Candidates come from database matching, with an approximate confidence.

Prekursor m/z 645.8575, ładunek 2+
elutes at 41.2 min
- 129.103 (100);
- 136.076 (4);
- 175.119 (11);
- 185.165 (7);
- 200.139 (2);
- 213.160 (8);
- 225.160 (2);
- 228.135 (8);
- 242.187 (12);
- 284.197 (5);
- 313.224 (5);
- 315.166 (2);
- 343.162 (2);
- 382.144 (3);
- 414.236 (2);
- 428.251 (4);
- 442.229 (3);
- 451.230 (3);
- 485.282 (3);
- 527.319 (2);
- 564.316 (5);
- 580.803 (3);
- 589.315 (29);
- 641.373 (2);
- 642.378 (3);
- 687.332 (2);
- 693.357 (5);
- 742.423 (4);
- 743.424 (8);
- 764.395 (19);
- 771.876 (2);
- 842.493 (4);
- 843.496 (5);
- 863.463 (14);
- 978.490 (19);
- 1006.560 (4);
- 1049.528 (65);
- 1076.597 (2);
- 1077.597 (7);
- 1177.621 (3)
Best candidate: IKADVAEIFER
ID confidence: almost certain, 99%
Modified residues: none
Chemical formula: C58H95N15O18
Theoretical neutral mass: 1289.6980 Da
Mass error: +1.9 ppm
Backbone bonds with an ion: 9 of 10
Protein match: Branched-chain alpha-keto acid dehydrogenase (GPY51_15780, A0A6L9JUI7)
Observed mass: 1289.700 Da
Residues whose order the peaks leave open: F9-E10
Fragment annotation:
| m/z | ion |
|---|---|
| 175.12 | y1 |
| 200.14 | int. KA |
| 225.16 | b2-NH3 |
| 242.19 | b2 |
| 313.22 | b3 |
| 315.17 | int. KAD |
| 414.24 | int. KADV |
| 428.25 | b4 |
| 451.23 | y3 |
| 527.32 | b5 |
| 564.32 | y4 |
| 580.80 | y10-NH3++ |
| 589.32 | y10++ |
| 693.36 | y5 |
| 764.40 | y6 |
| 863.46 | y7 |
| 978.49 | y8 |
| 1049.53 | y9 |
| 1177.62 | y10 |
Likely interfering peptide: LVAYVTGVPNVR, 2+, precursor 644.37. Ions: b2 213.16, b3 284.20, y4 485.28, y6 641.37, y7 742.42

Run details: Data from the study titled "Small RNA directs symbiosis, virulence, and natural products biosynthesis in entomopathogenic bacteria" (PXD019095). The analysed material came from Photorhabdus laumondii. The study examines how the Hfq-dependent small RNA ArcZ controls specialized metabolite production in entomopathogenic bacteria by base-pairing with the mRNA of the repressor HexA. Label-free proteomics of bacterial cell pellets was used alongside transcriptomics to describe the regulon. For digestion, trypsin was used. Instrument of acquisition: Q Exactive.